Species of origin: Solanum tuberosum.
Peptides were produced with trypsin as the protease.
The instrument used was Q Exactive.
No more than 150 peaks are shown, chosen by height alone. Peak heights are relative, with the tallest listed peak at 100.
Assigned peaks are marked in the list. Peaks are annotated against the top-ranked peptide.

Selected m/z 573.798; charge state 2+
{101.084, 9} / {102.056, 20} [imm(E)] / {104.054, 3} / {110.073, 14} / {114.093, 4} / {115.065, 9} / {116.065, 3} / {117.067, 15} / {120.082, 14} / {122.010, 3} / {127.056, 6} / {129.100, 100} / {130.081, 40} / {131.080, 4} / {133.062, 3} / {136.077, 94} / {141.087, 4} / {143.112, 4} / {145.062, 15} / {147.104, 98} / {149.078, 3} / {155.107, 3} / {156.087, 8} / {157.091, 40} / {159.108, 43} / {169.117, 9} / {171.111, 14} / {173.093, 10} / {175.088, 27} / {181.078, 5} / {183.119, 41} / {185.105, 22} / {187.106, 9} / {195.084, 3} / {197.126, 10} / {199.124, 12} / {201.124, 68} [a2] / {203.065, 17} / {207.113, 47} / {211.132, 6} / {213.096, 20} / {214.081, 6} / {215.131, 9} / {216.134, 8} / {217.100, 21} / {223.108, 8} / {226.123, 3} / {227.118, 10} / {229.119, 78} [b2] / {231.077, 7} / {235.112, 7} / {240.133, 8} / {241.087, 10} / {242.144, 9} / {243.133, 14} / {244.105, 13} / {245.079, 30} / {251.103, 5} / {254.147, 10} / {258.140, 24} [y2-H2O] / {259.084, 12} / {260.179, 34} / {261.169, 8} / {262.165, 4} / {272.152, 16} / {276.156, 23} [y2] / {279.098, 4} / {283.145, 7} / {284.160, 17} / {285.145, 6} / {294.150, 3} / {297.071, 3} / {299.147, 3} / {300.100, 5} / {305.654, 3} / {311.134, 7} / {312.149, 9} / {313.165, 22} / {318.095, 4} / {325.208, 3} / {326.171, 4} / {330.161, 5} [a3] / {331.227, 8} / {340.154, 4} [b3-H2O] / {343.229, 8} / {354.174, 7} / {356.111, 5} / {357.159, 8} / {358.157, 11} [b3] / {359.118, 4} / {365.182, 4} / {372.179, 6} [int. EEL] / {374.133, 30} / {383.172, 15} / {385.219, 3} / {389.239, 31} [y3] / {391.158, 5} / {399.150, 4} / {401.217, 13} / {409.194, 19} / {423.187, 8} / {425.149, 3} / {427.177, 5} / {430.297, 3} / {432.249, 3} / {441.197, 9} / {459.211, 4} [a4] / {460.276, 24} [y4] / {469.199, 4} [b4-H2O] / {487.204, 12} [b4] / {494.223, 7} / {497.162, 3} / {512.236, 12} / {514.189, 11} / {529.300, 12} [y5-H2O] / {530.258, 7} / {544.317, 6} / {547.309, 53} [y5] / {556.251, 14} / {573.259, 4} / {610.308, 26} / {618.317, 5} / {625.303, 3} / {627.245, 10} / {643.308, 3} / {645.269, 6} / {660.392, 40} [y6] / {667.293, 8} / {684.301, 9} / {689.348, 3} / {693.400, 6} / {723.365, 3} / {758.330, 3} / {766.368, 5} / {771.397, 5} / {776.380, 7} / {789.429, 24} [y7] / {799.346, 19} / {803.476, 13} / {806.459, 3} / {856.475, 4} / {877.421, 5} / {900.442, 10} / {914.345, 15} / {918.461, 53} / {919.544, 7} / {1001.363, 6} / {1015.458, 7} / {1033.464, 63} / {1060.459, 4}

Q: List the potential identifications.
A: IDEELSALEK, 0.99

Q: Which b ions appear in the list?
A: b2, b3 and b4.

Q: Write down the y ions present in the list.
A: y2, y3, y4, y5, y6 and y7.

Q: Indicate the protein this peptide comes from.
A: oligopeptidase A (LOC102591157, M1D0I5), residues 150 to 159; it is shared, with other genes numbering 1.

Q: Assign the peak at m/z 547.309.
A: For m/z 547.309, the assignment is y5: the last 5 residues (SALEK), charge 1+.